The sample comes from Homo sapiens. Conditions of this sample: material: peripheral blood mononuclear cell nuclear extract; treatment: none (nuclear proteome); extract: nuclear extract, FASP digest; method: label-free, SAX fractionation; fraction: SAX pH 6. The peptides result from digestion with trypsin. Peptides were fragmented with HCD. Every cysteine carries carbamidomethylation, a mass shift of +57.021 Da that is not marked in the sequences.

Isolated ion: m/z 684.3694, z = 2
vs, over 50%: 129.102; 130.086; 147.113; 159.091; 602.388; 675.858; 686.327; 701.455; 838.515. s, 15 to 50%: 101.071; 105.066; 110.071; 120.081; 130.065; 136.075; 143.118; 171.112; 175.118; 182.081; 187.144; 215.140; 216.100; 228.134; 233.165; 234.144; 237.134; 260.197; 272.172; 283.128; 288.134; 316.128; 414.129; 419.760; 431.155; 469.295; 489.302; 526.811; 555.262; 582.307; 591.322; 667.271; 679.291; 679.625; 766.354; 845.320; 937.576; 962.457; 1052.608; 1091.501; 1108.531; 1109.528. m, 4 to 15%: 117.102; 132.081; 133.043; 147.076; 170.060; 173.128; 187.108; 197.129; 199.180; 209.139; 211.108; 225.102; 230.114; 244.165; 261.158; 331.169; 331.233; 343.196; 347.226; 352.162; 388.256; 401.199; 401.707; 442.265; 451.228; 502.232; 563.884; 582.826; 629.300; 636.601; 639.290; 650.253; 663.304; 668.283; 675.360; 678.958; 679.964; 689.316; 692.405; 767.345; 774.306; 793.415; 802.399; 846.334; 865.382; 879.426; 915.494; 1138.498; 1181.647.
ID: WEDVHVITGALK - firm
Precursor error: -0.2 ppm
Matched intensity: 54%
Protein: Rho GTPase-activating protein 27 (ARHGAP27, Q6ZUM4)
Residues: 761-772
Species: Homo sapiens
Precursor neutral mass: 1366.724 Da
Residues whose order the peaks leave open: none
Annotated peaks: immonium H (110.071), y1-H2O (129.102), y1-NH3 (130.086), y1 (147.113), immonium W (159.091), internal IT-CO (187.144), internal IT-H2O (197.129), internal VH-CO (209.139), internal IT (215.140), internal TGA (230.114), internal VH (237.134), y2 (260.197), a2 (288.134), b2 (316.128), y3 (331.233), internal ITGA (343.196), internal DVH (352.162), y4 (388.256), y8++ (419.760), b3 (431.155), internal DVHV (451.228), y9++ (469.295), y5 (489.302), y10++ (526.811), y11++ (591.322), y6 (602.388), a5 (639.290), b5 (667.271), prec-H2O++ (675.360), prec-NH3++ (675.858), y7 (701.455), b6 (766.354), y8 (838.515), b7 (879.426), y9 (937.576), b8-H2O (962.457), y10 (1052.608), b10 (1108.531), y11 (1181.647)